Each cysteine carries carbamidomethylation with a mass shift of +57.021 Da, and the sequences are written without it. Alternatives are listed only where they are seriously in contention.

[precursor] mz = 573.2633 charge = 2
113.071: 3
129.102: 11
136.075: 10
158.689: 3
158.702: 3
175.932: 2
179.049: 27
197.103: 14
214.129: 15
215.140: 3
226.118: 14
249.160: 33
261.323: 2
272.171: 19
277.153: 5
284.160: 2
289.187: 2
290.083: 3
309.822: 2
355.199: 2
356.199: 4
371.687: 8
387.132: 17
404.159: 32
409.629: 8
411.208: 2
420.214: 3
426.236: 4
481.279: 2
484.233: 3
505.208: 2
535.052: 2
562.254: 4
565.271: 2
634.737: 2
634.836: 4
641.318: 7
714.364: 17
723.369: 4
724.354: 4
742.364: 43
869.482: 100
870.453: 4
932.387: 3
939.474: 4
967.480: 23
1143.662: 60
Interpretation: GRPGLCTPQC - 0.99
Mods: only the fixed ones
Calculated monoisotopic mass: 1144.5117 Da
Precursor error: +0.3 ppm
Backbone bonds with an ion: 6 of 9
Protein match: Peroxisomal leader peptide-processing protease (TYSND1, Q2T9J0)
Taxon: Homo sapiens
Cleavage: one end was not made by the enzyme
Order not fixed by the main ion series: G1-R2, P3-L5
Interpreted peaks: 179.049 y_1 | 197.103 b_2-17 | 214.129 b_2 | 290.083 y_2-17 | 371.687 b_7^2+ | 387.132 y_3-17 | 404.159 y_3 | 411.208 b_8-18^2+ | 420.214 b_8^2+ | 481.279 b_5 | 484.233 b_9^2+ | 505.208 y_4 | 641.318 b_6 | 724.354 b_7-18 | 742.364 b_7 | 932.387 y_8 | 967.480 b_9

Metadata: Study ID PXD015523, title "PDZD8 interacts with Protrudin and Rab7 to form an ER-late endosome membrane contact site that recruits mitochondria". Sample origin: Homo sapiens. Experimental condition: strain: HCT116; material: cells; treatment: DSP crosslinking; extract: immunoprecipitation, on-bead tryptic digest. The digest was prepared with trypsin. Instrument of acquisition: Q Exactive Plus. Where isotope peaks gave a fragment's charge, it was converted to its singly charged m/z.